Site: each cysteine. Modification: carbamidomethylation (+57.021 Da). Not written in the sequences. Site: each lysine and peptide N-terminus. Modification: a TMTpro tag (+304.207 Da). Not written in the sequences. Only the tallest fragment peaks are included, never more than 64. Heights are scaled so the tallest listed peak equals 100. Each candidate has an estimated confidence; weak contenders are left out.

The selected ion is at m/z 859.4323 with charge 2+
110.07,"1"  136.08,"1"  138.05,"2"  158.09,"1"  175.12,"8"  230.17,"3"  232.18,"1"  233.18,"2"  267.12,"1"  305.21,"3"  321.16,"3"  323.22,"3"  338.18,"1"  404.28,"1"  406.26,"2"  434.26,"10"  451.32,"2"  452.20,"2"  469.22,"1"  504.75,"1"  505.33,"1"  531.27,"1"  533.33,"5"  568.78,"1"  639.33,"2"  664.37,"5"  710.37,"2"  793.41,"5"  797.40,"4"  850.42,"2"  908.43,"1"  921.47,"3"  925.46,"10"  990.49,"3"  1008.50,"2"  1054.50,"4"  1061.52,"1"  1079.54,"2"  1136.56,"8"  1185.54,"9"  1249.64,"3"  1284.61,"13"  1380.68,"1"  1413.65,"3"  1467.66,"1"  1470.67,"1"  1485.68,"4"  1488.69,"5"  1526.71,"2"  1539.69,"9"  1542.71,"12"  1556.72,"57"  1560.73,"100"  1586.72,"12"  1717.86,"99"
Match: EVMEQSAGIMYR [secure]
Modified residues: only the fixed ones | Calculated monoisotopic mass: 1716.8500 Da | Mass error: +0.0 ppm | Intensity explained: 50% | Bond coverage: 11 of 11 | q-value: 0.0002 | Protein's organism: Rattus norvegicus | Precursor neutral mass: 1716.850 Da | Order not fixed by the main ion series: none
Annotated peaks:
m/z 136.08: Imm-Y
m/z 158.09: y1-17
m/z 175.12: y1
m/z 305.21: intact tag
m/z 321.16: y2-17
m/z 338.18: y2
m/z 406.26: a1
m/z 434.26: b1
m/z 452.20: y3-17
m/z 469.22: y3
m/z 505.33: a2
m/z 533.33: b2
m/z 639.33: y5
m/z 664.37: b3
m/z 710.37: y6
m/z 793.41: b4
m/z 797.40: y7
m/z 850.42: precursor-18^2
m/z 908.43: y8-17
m/z 921.47: b5
m/z 925.46: y8
m/z 990.49: b6-18
m/z 1008.50: b6
m/z 1054.50: y9
m/z 1061.52: b7-18
m/z 1079.54: b7
m/z 1136.56: b8
m/z 1185.54: y10
m/z 1249.64: b9
m/z 1284.61: y11
m/z 1380.68: b10
m/z 1526.71: b11-17
m/z 1717.86: precursor

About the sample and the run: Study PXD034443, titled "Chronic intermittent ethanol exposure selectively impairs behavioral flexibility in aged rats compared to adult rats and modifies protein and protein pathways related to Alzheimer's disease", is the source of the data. Sample organism: Rattus norvegicus. Sample conditions: material: hippocampus; time: aged (70 weeks old at start); tmt mix: ethanol gavage and water gavage rats; fraction: 20. Digestion protease: trypsin. The mass spectrometer used for acquisition was Q Exactive HF.